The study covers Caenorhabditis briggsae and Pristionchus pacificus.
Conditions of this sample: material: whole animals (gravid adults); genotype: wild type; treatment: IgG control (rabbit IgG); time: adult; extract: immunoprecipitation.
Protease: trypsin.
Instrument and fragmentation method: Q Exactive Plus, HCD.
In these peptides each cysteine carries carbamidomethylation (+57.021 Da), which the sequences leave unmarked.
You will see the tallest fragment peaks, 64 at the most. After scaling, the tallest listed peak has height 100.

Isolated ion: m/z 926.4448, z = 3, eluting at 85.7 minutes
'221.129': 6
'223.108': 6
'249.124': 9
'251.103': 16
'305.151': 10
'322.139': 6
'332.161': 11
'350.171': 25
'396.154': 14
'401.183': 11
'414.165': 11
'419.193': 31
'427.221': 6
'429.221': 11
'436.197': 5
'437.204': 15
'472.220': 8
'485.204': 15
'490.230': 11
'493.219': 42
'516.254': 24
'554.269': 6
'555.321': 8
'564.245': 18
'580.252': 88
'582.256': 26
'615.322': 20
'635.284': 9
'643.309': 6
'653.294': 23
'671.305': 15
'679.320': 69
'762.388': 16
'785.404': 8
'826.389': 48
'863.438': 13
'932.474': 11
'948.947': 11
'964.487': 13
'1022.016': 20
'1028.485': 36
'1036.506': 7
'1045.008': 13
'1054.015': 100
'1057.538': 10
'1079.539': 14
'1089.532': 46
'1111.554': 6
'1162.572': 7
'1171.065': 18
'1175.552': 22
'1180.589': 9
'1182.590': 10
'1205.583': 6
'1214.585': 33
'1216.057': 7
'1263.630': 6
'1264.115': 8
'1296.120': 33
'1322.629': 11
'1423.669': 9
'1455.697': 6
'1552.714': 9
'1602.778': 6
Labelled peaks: 221.129 = internal-TF-CO | 223.108 = internal-YS-CO | 249.124 = internal-TF | 251.103 = internal-YS | 322.139 = internal-SYA | 332.161 = b3-H2O | 350.171 = b3 | 396.154 = internal-YSY-H2O | 414.165 = internal-YSY | 419.193 = b4-H2O | 427.221 = internal-PISE | 429.221 = y4-CH4SO | 436.197 = y3 | 437.204 = b4 | 485.204 = internal-YSYA | 493.219 = y4 | 516.254 = y5-CH4SO | 580.252 = y5 | 582.256 = b5-H2O | 615.322 = y6-CH4SO | 643.309 = a6 | 653.294 = b6-H2O | 671.305 = b6 | 679.320 = y6 | 762.388 = y7-CH4SO | 826.389 = y7 | 863.438 = b8-H2O | 948.947 = y16^2 | 964.487 = y9-CH4SO | 1022.016 = y18-CH4SO^2 | 1028.485 = y9 | 1045.008 = y18-H2O^2 | 1054.015 = y18^2 | 1057.538 = y19-CH4SO^2 | 1089.532 = y19^2 | 1111.554 = y10-CH4SO | 1162.572 = b21-H2O^2 | 1171.065 = y20^2 | 1175.552 = y10 | 1205.583 = y21-H2O^2 | 1214.585 = y21^2 | 1264.115 = y22-CH4SO^2 | 1296.120 = y22^2 | 1322.629 = y11 | 1423.669 = y12 | 1455.697 = b13 | 1552.714 = y13 | 1602.778 = b14
Candidates:
- SVYSYAPISEKETFFTTFVSGNM(ox)R	99%
Molecular formula: C126H185N29O40S; Calculated mass: 2776.3054 Da; Explained intensity: 87%; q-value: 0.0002; Precursor neutral mass: 2776.313 Da; Residues the ladder does not order: S1-V2, P7-I8, S9-K11, N22-R24